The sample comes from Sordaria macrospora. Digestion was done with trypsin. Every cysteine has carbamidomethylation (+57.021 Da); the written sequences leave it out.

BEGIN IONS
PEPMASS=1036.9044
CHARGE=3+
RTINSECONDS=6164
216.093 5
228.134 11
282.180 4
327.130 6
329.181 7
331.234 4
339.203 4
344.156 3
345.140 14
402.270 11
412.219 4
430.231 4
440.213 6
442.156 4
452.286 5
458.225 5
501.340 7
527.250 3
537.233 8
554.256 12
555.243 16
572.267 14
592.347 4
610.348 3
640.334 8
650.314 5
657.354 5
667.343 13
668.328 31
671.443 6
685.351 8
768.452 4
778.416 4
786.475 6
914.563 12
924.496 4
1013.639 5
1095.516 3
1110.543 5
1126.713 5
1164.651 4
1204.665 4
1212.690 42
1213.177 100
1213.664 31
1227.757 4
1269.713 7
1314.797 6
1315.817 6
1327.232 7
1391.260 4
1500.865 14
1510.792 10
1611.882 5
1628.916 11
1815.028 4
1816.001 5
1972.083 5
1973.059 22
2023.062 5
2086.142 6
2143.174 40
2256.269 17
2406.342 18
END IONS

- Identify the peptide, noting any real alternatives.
  #1 LNTGADIPALGLGTWQGESTLVKDAVVAALK (prob. 99%)

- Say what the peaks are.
  331.234 y3; 402.270 y4; 501.340 y5; 671.443 y7; 786.475 y8; 914.563 y9; 1013.639 y10; 1126.713 y11; 1227.757 y12; 1314.797 y13; 1500.865 y15; 1628.916 y16; 1973.059 y19; 2086.142 y20; 2143.174 y21; 2256.269 y22; 1212.690 y24^2; 228.134 b2; 329.181 b3; 572.267 b6; 685.351 b7; 768.452 y8-H2O; 1611.882 y16-NH3; 2406.342 y24-H2O; 440.213 b5-NH3; 554.256 b6-H2O; 555.243 b6-NH3; 667.343 b7-H2O; 668.328 b7-NH3; 657.354 a7; 282.180 internal-IPA; 339.203 internal-PALG; 344.156 internal-NTGA; 345.140 internal-TGAD; 452.286 internal-PALGL

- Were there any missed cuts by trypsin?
  After K23; 1 in total.

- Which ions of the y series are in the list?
  y3, y4, y5, y7, y8, y9, y10, y11, y12, y13, y15, y16, y19, y20, y21, y22 and y24.

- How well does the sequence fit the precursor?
  Calc. m/z 1036.9028, error +1.5 ppm.

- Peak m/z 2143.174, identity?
  For m/z 2143.174, the assignment is y21: the last 21 residues (GLGTWQGESTLVKDAVVAALK), charge 1+.